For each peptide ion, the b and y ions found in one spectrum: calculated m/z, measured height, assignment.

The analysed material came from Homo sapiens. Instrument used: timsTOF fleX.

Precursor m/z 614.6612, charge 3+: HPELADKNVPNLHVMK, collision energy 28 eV
419.734 = 544 <y7^2>
453.227 = 613 <b8^2>
477.246 = 379 <b4>
502.762 = 582 <b9^2>
514.281 = 278 <y4>
548.283 = 126 <b5>
551.288 = 322 <b10^2>
608.309 = 367 <b11^2>
627.365 = 354 <y5>
663.310 = 822 <b6>
739.911 = 443 <y13^2>
741.408 = 57 <y6>
782.915 = 999 <b14^2>
791.405 = 215 <b7>
804.432 = 310 <y14^2>
838.460 = 443 <y7>
848.435 = 670 <b15^2>
852.959 = 474 <y15^2>
905.448 = 202 <b8>
937.529 = 234 <y8>
1004.516 = 259 <b9>
1051.572 = 272 <y9>

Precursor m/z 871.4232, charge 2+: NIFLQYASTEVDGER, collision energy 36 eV
361.183 = 527 <y3>
375.203 = 406 <b3>
476.210 = 779 <y4>
488.287 = 724 <b4>
575.278 = 560 <y5>
616.345 = 373 <b5>
704.321 = 538 <y6>
779.409 = 648 <b6>
805.369 = 736 <y7>
850.446 = 999 <b7>
892.401 = 615 <y8>
963.438 = 758 <y9>
1038.526 = 110 <b9>
1126.501 = 615 <y10>
1167.568 = 505 <b10>
1254.560 = 296 <y11>
1266.636 = 121 <b11>
1367.644 = 527 <y12>
1514.712 = 230 <y13>

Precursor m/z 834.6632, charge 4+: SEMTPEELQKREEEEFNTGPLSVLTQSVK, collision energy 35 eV
449.170 = 238 <b4>
461.272 = 502 <y4>
536.324 = 437 <y10^2>
562.320 = 308 <y5>
564.835 = 319 <y11^2>
615.359 = 313 <y12^2>
675.265 = 49 <b6>
675.404 = 999 <y6>
774.472 = 454 <y7>
794.370 = 162 <b13^2>
858.891 = 286 <b14^2>
861.504 = 524 <y8>
974.588 = 443 <y9>
996.946 = 389 <b16^2>
1045.451 = 189 <b9>
1053.968 = 513 <b17^2>
1071.641 = 151 <y10>
1104.492 = 346 <b18^2>
1128.662 = 211 <y11>
1133.002 = 443 <b19^2>
1173.546 = 227 <b10>
1229.710 = 189 <y12>
1238.071 = 394 <b21^2>
1281.587 = 281 <b22^2>
1331.121 = 54 <b23^2>

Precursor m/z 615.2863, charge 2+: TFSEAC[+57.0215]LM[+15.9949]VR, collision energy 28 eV
465.198 = 373 <b4>
534.307 = 826 <y4>
694.337 = 719 <y5>
696.266 = 813 <b6>
765.375 = 999 <y6>
894.417 = 693 <y7>
956.385 = 306 <b8>
981.449 = 786 <y8>
1055.454 = 280 <b9>

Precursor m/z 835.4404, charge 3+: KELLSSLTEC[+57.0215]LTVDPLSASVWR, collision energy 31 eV
515.769 = 999 <y9^2>
565.304 = 854 <y10^2>
571.345 = 736 <b5>
688.361 = 372 <b12^2>
705.368 = 236 <y6>
737.895 = 654 <b13^2>
795.408 = 263 <b14^2>
818.452 = 472 <y7>
872.509 = 445 <b8>
915.505 = 227 <y8>
1001.551 = 200 <b9>
1030.532 = 145 <y9>
1129.600 = 354 <y10>